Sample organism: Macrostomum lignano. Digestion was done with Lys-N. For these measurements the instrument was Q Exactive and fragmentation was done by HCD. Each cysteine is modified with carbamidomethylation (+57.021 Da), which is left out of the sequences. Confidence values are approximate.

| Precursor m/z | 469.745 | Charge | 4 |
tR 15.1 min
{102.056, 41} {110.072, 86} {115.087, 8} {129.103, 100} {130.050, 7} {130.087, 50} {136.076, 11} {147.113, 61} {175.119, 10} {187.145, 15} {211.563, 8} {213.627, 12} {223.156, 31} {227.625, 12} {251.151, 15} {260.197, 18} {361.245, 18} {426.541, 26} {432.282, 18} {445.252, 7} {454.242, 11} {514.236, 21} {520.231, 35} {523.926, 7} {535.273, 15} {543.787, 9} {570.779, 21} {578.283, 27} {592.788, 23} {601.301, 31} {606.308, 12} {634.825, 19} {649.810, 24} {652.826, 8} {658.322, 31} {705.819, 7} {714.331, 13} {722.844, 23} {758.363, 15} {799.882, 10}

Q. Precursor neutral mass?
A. Multiplying (m/z − 1.00728) by 4 gives a neutral mass of 1874.951 Da.

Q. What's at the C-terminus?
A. K, that is, lysine.

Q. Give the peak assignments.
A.
y1 +K	147.113
y2 +I	260.197
y3 +T	361.245
y4 +A	432.282
y12++	652.826
b10++	543.787
b11++ +D	601.301
b12++ +N	658.322
b13++ +E	722.844
b14++ +A	758.363
y1-H2O	129.103
y1-NH3	130.087
b4-NH3	454.242
b4-NH3++	227.625
b10-NH3++	535.273
b11-NH3++	592.788
b12-NH3++	649.810
b13-NH3++	714.331
b15-H2O++	799.882
imm E	102.056

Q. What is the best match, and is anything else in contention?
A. KRGETSGRVDDNEATIK - secure

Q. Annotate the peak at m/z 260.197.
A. At m/z 260.197 the ion is y2, which denotes the last 2 residues (IK), charge 1+.

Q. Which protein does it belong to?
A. adenylate kinase (A0A1I8GBT3), residues 123 to 139; number of other genes with the same peptide: 3.